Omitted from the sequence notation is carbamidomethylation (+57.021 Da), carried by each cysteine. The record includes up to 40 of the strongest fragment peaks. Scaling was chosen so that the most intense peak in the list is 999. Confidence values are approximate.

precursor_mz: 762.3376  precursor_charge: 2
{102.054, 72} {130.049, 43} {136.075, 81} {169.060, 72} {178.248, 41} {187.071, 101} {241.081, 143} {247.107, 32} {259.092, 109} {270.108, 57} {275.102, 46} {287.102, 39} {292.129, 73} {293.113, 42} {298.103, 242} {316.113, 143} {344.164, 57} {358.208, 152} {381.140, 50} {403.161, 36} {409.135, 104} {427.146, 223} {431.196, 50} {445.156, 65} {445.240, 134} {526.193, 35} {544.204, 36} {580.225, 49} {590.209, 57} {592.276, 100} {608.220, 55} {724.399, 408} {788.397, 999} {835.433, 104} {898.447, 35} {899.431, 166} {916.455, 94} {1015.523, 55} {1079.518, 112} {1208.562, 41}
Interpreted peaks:
* 788.397 = y7
* 724.399 = y7-CH4SO
* 298.103 = b3-H2O
* 427.146 = b4-H2O
* 899.431 = y8-NH3
* 358.208 = y3
* 316.113 = b3
* 241.081 = EE-H2O internal
* 445.240 = y4
* 1079.518 = y9
* 259.092 = EE internal
* 187.071 = b2
* 592.276 = y5
* 916.455 = y8
* 136.075 = immonium Y
* 292.129 = YQ internal
* 169.060 = b2-H2O
* 102.054 = a1
* 445.156 = b4
* 344.164 = PVM[+15.9949] internal
* 590.209 = b5-H2O
* 608.220 = b5
* 1015.523 = y9-CH4SO
* 431.196 = PVM[+15.9949]S internal
* 580.225 = a5
* 275.102 = EY-H2O internal
* 293.113 = EY internal
* 1208.562 = y10
* 898.447 = y8-H2O
Rank 1: EGEEYQPVM[+15.9949]SPNK
Probability: 99%
PTMs: oxidation on M9
Chemical formula: C64H98N16O25S
Theoretical neutral mass: 1522.6610 Da
Error: -0.2 ppm
Intensity explained: 87%
Residues whose order the peaks leave open: E1-G2, P7-V8, P11-K13

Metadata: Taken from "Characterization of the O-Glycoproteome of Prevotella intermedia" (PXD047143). Organism of origin: Prevotella intermedia ATCC 25611 = DSM 20706. Conditions of this sample: strain: ATCC 25611. Digestion enzyme: trypsin. Data were collected on Orbitrap Fusion Lumos.